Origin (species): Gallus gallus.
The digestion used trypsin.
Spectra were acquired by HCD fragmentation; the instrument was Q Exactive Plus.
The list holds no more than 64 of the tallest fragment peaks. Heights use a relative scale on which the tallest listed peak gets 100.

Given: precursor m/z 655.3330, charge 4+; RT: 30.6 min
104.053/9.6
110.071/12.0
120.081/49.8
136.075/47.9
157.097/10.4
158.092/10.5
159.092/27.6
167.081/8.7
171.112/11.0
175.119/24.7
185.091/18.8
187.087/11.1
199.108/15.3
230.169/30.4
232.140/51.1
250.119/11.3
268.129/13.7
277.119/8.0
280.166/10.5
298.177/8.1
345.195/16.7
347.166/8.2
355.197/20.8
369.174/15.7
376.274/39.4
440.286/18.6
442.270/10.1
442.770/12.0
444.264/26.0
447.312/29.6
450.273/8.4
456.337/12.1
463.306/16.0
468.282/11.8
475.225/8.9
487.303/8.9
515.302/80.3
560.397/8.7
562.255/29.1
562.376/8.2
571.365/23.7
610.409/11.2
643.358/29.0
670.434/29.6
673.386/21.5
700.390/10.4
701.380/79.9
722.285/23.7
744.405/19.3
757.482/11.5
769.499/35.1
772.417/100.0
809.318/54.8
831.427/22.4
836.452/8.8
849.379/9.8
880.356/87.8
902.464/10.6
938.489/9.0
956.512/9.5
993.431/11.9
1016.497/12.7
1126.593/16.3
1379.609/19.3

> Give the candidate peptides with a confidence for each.
(+229.16)-DVAWAPSIGLPTSTIASC(+57.02)SQDGR, high

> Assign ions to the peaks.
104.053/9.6 unassigned
110.071/12.0 unassigned
120.081/49.8 unassigned
136.075/47.9 unassigned
157.097/10.4 internal PS-CO
158.092/10.5 y1-NH3
159.092/27.6 imm(W)
167.081/8.7 internal PS-H2O
171.112/11.0 internal VA
175.119/24.7 y1
185.091/18.8 internal PS
187.087/11.1 unassigned
199.108/15.3 internal PT
230.169/30.4 whole tag
232.140/51.1 y2
250.119/11.3 unassigned
268.129/13.7 unassigned
277.119/8.0 unassigned
280.166/10.5 internal PSI-H2O
298.177/8.1 internal PSI
345.195/16.7 b1
347.166/8.2 y3
355.197/20.8 internal PSIG
369.174/15.7 unassigned
376.274/39.4 unassigned
440.286/18.6 unassigned
442.270/10.1 unassigned
442.770/12.0 unassigned
444.264/26.0 b2
447.312/29.6 unassigned
450.273/8.4 unassigned
456.337/12.1 unassigned
463.306/16.0 unassigned
468.282/11.8 internal PSIGL
475.225/8.9 y4
487.303/8.9 a3
515.302/80.3 b3
560.397/8.7 unassigned
562.255/29.1 y5
562.376/8.2 unassigned
571.365/23.7 unassigned
610.409/11.2 unassigned
643.358/29.0 unassigned
670.434/29.6 unassigned
673.386/21.5 a4
700.390/10.4 unassigned
701.380/79.9 b4
722.285/23.7 y6
744.405/19.3 unassigned
757.482/11.5 unassigned
769.499/35.1 unassigned
772.417/100.0 b5
809.318/54.8 y7
831.427/22.4 unassigned
836.452/8.8 unassigned
849.379/9.8 unassigned
880.356/87.8 y8
902.464/10.6 unassigned
938.489/9.0 b7-H2O
956.512/9.5 unassigned
993.431/11.9 y9
1016.497/12.7 unassigned
1126.593/16.3 unassigned
1379.609/19.3 y13